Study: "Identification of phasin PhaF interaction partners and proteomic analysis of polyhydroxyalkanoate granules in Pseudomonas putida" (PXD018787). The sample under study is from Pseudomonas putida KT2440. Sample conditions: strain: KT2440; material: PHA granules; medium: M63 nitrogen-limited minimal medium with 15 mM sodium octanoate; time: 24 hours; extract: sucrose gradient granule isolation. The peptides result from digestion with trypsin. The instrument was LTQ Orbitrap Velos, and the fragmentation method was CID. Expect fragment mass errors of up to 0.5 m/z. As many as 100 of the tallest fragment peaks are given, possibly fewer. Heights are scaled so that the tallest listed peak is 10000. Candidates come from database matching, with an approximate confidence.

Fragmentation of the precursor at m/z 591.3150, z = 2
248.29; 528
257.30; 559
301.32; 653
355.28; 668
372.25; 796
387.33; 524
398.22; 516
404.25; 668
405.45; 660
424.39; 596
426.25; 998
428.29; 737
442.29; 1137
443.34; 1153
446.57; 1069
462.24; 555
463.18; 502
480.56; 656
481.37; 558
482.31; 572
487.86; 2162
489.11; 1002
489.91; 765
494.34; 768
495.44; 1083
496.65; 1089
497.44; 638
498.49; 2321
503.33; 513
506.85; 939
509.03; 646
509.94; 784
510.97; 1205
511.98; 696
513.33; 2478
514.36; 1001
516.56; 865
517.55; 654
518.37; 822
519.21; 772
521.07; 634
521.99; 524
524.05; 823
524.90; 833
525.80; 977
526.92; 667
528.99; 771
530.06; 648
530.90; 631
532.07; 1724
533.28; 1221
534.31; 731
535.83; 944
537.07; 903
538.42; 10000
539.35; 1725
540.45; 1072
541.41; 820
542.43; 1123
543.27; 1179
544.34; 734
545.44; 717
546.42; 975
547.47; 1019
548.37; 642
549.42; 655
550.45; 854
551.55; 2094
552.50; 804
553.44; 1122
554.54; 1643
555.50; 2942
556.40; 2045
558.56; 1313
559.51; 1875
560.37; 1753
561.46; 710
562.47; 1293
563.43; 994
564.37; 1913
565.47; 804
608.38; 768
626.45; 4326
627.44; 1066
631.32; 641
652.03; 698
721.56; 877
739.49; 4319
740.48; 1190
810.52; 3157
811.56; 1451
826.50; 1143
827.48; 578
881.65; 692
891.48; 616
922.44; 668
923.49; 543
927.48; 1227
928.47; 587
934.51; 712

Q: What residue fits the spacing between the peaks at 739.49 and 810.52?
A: Here the gap is 71.03, a match for alanine (A) with its residue mass of 71.04.

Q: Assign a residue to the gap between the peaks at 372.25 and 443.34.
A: The spacing comes out at 71.09. That corresponds to alanine (A), residue mass 71.04.

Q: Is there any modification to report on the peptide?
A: Yes; carbamidomethylation on H9.

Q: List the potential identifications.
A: ADNAAIIAH[Carbamidomethyl]TK
Confidence: fairly confident
Competing matches: none

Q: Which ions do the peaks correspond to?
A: 538.42: b(6)-H2O, 626.45: y(5), 739.49: y(6), 810.52: y(7), 513.33: y(4), 498.49: y(9) 2+, 811.56: y(7) M+1, 443.34: b(5), 442.29: y(3), 627.44: y(5) M+1, 514.36: y(4) M+1, 426.25: b(5)-NH3, 372.25: b(4), 608.38: y(5)-H2O, 934.51: b(9), 881.65: y(8), 355.28: b(4)-NH3, 301.32: b(3), 424.39: y(3)-H2O, 248.29: y(2)

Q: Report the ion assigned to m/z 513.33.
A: m/z 513.33 is due to y(4), that is, the last 4 residues (AHTK), charge 1+.

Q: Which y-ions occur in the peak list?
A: y2, y3, y4, y5, y6, y7, y8 and y9.

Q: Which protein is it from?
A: Azurin (PP_4870, Q88DF5), residues 95 to 105.